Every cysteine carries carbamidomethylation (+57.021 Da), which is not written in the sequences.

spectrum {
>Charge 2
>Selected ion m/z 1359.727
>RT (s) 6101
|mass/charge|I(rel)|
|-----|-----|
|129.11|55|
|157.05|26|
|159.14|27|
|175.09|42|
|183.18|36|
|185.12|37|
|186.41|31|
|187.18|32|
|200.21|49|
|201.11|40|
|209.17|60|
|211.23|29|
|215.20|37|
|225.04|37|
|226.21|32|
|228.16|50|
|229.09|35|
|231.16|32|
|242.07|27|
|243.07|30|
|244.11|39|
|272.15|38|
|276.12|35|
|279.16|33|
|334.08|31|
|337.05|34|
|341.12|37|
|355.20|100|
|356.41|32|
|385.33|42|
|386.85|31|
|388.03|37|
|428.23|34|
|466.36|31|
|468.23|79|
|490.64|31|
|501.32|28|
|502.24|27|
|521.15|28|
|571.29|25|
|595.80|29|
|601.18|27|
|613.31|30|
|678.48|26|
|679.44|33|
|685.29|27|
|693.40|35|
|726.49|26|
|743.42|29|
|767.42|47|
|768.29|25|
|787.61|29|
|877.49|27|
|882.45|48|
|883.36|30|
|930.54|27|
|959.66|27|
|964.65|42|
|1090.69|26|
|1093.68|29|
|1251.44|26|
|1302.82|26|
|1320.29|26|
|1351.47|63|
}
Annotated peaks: 129.11 y1-18, 159.14 W immonium, 200.21 y2-18, 244.11 a2, 272.15 b2, 355.20 y3, 385.33 b3, 468.23 y4, 678.48 y6, 685.29 b12^2, 767.42 b7, 768.29 b7+i, 882.45 b8, 883.36 b8+i, 1251.44 b23^2
Potential peptides:
* DRLPIGDDWTTVTLLEGGTPLIHAK (prob. 90%)
Modified residues: none
Elemental formula: C122H196N32O38
Calculated monoisotopic mass: 2717.4388 Da
Intensity explained: 29%
Measured neutral mass: 2717.439 Da

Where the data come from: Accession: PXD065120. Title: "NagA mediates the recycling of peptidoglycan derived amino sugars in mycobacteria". Sample organism: Mycolicibacterium smegmatis. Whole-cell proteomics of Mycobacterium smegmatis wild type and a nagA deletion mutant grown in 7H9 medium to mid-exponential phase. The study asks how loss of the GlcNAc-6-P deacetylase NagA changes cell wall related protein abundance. Sample conditions: material: whole cells; medium: Middlebrook 7H9; time: mid-exponential phase (OD600 0.8); genotype: wild type. Digestion protease: trypsin. Source instrument: Orbitrap Fusion. Fragments were measured at unit resolution, so match them within 0.5 m/z.